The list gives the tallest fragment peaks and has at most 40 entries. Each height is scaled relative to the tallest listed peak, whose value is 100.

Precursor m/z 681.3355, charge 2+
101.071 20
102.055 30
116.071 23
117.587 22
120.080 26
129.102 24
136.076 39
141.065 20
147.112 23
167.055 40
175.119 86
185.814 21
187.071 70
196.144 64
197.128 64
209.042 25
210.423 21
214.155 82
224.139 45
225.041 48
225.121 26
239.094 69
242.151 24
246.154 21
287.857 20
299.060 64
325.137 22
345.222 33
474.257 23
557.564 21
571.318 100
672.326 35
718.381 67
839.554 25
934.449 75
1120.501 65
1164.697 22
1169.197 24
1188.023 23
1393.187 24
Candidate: QLGESEFPEVAR
Est. probability: 99%
Mods: none | Chemical formula: C59H92N16O21 | Intensity explained: 53% | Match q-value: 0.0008 | From protein: Chemiosmotic efflux system B protein B (cebB, A0A0K2GBU7) | Residues: 175-186 | Precursor neutral mass: 1360.656 Da
Explained peaks: y1 = 175.119, y2 = 246.154, y3 = 345.222, y4 = 474.257, y5 = 571.318, y6 = 718.381, y8 = 934.449, y10 = 1120.501, b2 = 242.151, b2-H2O = 224.139, b2-NH3 = 225.121, a1 = 101.071, a2 = 214.155, prec-H2O^2 = 672.326, internal GE = 187.071, Imm-E = 102.055, Imm-F = 120.080

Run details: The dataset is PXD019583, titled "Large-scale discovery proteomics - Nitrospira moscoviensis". The sample material stems from Nitrospira moscoviensis. The sample: run type: fraction series; strain: M-1; genome: NZ_CP011801.1; material: cells; medium: NOB mineral salts medium with nitrite; setting: membrane bioreactor, steady state; extract: soluble protein fraction, high pH reversed-phase fractionated; fraction: high pH fraction 2. Enzyme used for proteolysis: trypsin. The spectra were recorded on Q Exactive.